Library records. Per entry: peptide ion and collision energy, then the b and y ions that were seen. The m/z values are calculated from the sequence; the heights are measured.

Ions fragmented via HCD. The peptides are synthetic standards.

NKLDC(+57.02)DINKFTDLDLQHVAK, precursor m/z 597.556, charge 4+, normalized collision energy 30
147.11; 59 y1
218.15; 44 y2
227.64; 16 y4++
317.22; 38 y3
348.21; 66 y6++
356.23; 51 b3
405.73; 21 y7++
454.28; 72 y4
462.27; 53 y8++
471.26; 23 b4
472.26; 19 y12+++
510.28; 18 y13+++
519.78; 15 y9++
547.97; 25 y14+++
570.31; 46 y10++
582.34; 67 y5
624.81; 20 b10++
643.84; 58 y11++
675.33; 20 b11++
678.00; 77 y17+++
691.00; 16 b17+++
695.42; 62 y6
707.89; 26 y12++
715.69; 22 y18+++
732.84; 96 b12++
746.31; 82 b6
747.70; 15 b19+++
758.39; 54 y19+++
764.91; 50 y13++
789.39; 26 b13++
810.45; 100 y7
846.90; 90 b14++
859.40; 33 b7
878.97; 24 y15++
903.44; 17 b15++
923.53; 13 y8
967.47; 17 b16++
973.44; 13 b8
1038.56; 15 y9

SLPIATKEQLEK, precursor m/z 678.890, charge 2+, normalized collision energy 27
147.11; 2 y1
201.12; 4 b2
276.16; 1 y2
298.18; 2 b3
473.76; 2 y8++
530.31; 1 y9++
578.83; 100 y10++
635.37; 1 y11++
646.34; 2 y5
774.44; 1 y6
875.48; 4 y7
946.52; 7 y8
1059.60; 2 y9
1156.66; 6 y10

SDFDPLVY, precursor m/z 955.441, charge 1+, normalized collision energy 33
182.08; 5 y1
203.07; 33 b2
281.15; 38 y2
350.13; 16 b3
394.23; 7 y3
465.16; 70 b4
491.29; 55 y4
562.21; 62 b5
675.30; 100 b6
774.37; 61 b7